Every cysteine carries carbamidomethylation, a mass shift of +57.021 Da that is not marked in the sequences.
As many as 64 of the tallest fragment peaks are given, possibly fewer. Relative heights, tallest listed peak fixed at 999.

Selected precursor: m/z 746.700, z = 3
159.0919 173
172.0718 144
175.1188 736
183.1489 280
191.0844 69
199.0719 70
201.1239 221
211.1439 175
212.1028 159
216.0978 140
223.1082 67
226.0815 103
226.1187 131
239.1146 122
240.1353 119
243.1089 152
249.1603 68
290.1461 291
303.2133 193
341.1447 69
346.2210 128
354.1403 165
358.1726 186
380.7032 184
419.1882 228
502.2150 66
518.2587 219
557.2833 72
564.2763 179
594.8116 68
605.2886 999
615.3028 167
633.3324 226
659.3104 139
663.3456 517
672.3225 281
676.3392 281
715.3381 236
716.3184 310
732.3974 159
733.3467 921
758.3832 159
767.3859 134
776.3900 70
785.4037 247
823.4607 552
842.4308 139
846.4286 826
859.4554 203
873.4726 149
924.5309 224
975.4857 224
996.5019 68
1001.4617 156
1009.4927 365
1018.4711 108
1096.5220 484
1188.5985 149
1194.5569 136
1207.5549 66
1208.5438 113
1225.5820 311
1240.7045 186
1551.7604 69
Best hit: no confident match
Neutral mass: 2237.078 Da

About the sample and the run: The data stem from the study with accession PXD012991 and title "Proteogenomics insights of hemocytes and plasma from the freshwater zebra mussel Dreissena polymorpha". The origin of the sample is Dreissena polymorpha. The peptides come from proteins digested with trypsin. The mass spectrometer used for acquisition was Q Exactive.